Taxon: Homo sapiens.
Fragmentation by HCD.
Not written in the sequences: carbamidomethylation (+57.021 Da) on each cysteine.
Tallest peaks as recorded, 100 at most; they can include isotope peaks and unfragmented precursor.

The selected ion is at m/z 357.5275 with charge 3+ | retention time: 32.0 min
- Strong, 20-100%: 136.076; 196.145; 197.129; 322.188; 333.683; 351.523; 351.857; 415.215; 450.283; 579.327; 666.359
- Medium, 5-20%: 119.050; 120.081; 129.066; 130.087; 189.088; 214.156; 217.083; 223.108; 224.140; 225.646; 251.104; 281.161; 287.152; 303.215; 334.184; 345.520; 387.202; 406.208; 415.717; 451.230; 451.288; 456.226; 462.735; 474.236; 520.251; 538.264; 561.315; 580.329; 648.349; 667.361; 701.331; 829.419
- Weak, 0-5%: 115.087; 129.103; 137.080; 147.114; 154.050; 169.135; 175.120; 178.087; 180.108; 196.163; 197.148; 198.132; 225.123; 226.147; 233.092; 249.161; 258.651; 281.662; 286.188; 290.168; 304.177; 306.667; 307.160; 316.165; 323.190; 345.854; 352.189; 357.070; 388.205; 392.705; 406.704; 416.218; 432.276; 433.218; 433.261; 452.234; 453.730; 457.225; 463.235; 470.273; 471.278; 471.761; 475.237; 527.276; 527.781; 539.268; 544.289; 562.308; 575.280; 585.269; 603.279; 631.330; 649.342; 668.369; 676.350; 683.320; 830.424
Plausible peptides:
1) QIYSEFRK (confidence 0.99)
Modifications: none
Molecular formula: C49H75N13O14
Mass error: +4.7 ppm
Species: Homo sapiens
Neutral mass: 1069.561 Da
Order not fixed by the main ion series: none
Interpreted peaks:
immonium F: 120.081
y1-H2O: 129.103
y1-NH3: 130.087
immonium Y: 136.076
immonium Y M+1: 137.080
y1: 147.114
SE-CO internal: 189.088
a2: 214.156
SE internal: 217.083
YS-CO internal: 223.108
b2-H2O: 224.140
b2-NH3: 225.123
y3++: 225.646
y3++ M+1: 226.147
YS-H2O internal: 233.092
YS internal: 251.104
y4-H2O++: 281.161
y4-H2O++ M+1: 281.662
y2-NH3: 286.188
y4++: 290.168
y2: 303.215
FR internal: 304.177
y5++: 333.683
y5++ M+1: 334.184
prec-H2O+++: 351.523
prec-H2O+++ M+1: 351.857
prec-H2O+++ M+2: 352.189
b3-H2O: 387.202
b3-H2O M+1: 388.205
y6-H2O++: 406.208
y6-NH3++: 406.704
y6++: 415.215
y6++ M+1: 415.717
y6++ M+2: 416.218
y3-H2O: 432.276
EFR internal: 433.218
y3-NH3: 433.261
y3: 450.283
y3 M+1: 451.288
b7-H2O++: 453.730
b7++: 462.735
b7++ M+1: 463.235
y7++: 471.761
b4-H2O: 474.236
b4-H2O M+1: 475.237
SEFR internal: 520.251
y4-H2O: 561.315
y4: 579.327
y4 M+1: 580.329
b5-H2O: 603.279
y5-H2O: 648.349
y5: 666.359
y5 M+1: 667.361
y5 M+2: 668.369
y6: 829.419
y6 M+1: 830.424